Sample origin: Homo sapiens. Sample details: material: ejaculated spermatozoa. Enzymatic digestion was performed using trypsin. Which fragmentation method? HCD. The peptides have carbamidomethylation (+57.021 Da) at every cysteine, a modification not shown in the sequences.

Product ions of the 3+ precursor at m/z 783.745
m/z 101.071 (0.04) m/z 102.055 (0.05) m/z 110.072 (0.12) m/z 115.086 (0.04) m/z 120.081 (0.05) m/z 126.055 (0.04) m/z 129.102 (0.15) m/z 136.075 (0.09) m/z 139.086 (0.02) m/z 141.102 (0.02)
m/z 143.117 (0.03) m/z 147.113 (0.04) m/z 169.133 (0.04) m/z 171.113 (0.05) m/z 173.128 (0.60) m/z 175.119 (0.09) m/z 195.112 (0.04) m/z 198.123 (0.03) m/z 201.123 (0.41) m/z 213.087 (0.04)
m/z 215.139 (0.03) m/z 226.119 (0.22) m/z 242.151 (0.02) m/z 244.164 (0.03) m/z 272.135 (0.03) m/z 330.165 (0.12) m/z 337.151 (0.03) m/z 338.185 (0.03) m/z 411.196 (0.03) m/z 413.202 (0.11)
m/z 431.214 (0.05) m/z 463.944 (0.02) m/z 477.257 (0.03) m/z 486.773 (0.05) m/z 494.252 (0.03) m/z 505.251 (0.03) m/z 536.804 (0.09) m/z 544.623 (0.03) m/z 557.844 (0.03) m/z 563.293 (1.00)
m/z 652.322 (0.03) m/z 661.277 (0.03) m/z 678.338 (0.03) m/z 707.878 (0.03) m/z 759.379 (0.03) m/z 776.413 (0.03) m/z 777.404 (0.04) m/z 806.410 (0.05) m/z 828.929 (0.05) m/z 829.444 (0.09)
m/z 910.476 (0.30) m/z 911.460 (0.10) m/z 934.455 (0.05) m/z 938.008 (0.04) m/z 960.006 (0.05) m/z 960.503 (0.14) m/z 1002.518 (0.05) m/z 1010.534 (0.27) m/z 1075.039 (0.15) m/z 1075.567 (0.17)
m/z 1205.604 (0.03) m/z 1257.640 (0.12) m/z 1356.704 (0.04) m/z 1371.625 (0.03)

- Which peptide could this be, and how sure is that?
  SLETVYLERNPLQKDPQYR
Match probability: 0.99

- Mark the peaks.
  563.293 -> y4; 173.128 -> a2; 201.123 -> b2; 910.476 -> y14(2+); 1010.534 -> y16(2+); 226.119 -> int(PQ); 1075.039 -> y17(2+); 330.165 -> b3; 413.202 -> b4-H2O; 175.119 -> y1; 136.075 -> immonium Y; 102.055 -> immonium E; 960.006 -> y15(2+); 431.214 -> b4; 806.410 -> y6; 213.087 -> int(DP); 101.071 -> immonium Q; 707.878 -> y11(2+); 1205.604 -> b10; 198.123 -> int(PQ-CO); 338.185 -> y2; 242.151 -> int(LQ)

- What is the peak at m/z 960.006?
  The ion observed at m/z 960.006 is y15(2+). It represents the last 15 residues (VYLERNPLQKDPQYR), charge 2+.

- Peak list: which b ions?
  b2, b3, b4 and b10.